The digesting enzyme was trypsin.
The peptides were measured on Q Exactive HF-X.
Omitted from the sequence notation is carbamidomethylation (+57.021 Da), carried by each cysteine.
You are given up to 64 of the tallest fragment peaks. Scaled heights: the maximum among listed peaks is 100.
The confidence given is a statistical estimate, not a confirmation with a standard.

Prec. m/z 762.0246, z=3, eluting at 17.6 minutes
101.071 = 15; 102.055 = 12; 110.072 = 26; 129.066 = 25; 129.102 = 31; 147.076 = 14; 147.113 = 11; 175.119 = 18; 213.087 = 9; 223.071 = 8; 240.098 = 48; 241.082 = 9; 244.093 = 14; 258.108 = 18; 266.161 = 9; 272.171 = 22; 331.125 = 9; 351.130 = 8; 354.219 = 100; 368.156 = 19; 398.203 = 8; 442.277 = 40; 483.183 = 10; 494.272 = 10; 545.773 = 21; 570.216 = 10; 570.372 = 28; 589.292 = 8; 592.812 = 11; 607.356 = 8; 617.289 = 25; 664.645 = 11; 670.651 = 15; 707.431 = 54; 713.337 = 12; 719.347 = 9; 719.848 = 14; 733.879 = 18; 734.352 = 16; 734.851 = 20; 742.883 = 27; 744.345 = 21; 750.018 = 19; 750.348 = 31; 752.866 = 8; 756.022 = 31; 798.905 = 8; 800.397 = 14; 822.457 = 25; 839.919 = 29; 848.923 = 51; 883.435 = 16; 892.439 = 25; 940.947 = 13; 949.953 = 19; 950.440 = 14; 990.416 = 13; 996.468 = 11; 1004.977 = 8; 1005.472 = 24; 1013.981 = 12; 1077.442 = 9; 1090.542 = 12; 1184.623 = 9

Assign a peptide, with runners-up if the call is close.
* EQQDSPDGKDSFQDHKGLPR	secure, 99%

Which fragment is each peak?
175.119 = y1; 272.171 = y2; 442.277 = y4; 570.372 = y5; 707.431 = y6; 354.219 = y6++; 822.457 = y7; 1184.623 = y10; 592.812 = y10++; 742.883 = y13++; 800.397 = y14++; 848.923 = y15++; 892.439 = y16++; 949.953 = y17++; 1013.981 = y18++; 258.108 = b2; 733.879 = y13-H2O++; 839.919 = y15-H2O++; 883.435 = y16-H2O++; 940.947 = y17-H2O++; 1004.977 = y18-H2O++; 1005.472 = y18-NH3++; 240.098 = b2-H2O; 241.082 = b2-NH3; 368.156 = b3-H2O; 483.183 = b4-H2O; 570.216 = b5-H2O; 102.055 = a1; 756.022 = parent-H2O+++; 213.087 = internal PD; 244.093 = internal QD; 266.161 = internal HK; 331.125 = internal QDS; 398.203 = internal PDGK; 101.071 = imm. Q; 110.072 = imm. H

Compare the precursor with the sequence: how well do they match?
theoretical_mz=762.0245; error=+0.2 ppm.